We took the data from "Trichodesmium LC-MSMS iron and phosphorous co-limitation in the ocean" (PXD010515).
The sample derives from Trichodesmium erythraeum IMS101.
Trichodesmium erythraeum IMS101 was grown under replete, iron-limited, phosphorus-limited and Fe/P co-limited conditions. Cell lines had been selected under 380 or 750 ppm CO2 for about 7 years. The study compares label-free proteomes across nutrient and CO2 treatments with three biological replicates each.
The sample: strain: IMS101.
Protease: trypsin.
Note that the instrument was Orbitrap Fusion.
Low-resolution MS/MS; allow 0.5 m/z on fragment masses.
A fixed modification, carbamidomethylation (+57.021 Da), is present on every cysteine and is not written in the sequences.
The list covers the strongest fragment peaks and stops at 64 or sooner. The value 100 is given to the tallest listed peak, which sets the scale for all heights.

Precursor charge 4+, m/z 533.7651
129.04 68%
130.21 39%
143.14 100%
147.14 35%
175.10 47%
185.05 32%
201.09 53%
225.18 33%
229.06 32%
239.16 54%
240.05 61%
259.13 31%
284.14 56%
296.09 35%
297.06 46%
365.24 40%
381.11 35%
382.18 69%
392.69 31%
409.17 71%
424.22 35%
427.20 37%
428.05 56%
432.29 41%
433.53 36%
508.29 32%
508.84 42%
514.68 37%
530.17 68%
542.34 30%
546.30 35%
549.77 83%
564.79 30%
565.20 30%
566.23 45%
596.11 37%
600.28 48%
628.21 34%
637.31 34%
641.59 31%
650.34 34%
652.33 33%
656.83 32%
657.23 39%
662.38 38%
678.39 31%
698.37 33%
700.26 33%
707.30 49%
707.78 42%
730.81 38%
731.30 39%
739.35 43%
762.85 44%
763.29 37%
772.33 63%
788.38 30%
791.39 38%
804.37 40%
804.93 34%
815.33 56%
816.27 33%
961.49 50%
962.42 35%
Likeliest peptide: QQGIVEMM[Oxidation]THGLEQHLHK
Certainty: likely, 65%
Other candidates: QQGIVEM[Oxidation]MTHGLEQHLHK [unlikely, 35%]
Same sequence; the site is what is uncertain.
Source protein: Co-chaperone DjlA N-terminal domain-containing protein (Tery_1040, Q117B2)
Protein positions: 145-162
Organism: Trichodesmium erythraeum
Fragment annotation (first sequence):
147.14 y1
284.14 y2
662.38 y5
791.39 y6
961.49 y8
549.77 y9++
600.28 y10++
739.35 y12++
804.37 y13++
427.20 b4
229.06 a2
962.42 y8 M+1